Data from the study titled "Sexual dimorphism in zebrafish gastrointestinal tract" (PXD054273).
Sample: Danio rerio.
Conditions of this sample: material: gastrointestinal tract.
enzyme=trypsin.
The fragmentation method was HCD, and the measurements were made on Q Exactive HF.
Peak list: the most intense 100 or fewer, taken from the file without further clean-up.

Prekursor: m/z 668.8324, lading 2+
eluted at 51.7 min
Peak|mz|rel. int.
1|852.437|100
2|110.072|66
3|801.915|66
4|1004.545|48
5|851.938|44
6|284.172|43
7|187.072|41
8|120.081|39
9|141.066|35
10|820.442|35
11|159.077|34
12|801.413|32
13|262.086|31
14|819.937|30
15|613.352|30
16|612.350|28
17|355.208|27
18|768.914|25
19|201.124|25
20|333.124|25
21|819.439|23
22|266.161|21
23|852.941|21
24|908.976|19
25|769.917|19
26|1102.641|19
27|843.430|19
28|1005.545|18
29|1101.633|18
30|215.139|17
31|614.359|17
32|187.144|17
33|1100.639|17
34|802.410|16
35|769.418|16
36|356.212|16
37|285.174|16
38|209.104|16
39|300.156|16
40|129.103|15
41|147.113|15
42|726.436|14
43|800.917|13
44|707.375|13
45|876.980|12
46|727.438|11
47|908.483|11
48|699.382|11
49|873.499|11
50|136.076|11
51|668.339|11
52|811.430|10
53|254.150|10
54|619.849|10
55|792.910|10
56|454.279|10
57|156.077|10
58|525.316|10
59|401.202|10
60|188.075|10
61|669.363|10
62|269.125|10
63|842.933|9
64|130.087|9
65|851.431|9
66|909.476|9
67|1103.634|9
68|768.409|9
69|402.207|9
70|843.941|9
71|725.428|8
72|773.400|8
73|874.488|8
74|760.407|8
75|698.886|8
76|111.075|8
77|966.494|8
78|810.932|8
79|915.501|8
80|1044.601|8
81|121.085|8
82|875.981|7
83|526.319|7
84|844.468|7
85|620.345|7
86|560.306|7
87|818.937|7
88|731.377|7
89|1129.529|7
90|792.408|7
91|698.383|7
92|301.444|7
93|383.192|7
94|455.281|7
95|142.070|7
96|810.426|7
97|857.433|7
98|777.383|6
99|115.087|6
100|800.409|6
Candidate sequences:
* M[+15.9949]NAPSLFGAD[+57.0215]IK, 35%
Precursor neutral mass: 1335.650 Da
Fragment assignments: 147.11: y1+, 560.31: y5+, 707.38: y6+, 1004.55: y9+, 262.09: b2+, 333.12: b3+, 129.10: y1-H2O+, 130.09: y1-NH3+, 269.13: b3-CH4SO+, 120.08: Imm-F, 121.09: Imm-F isotope, 1005.55: y9+ isotope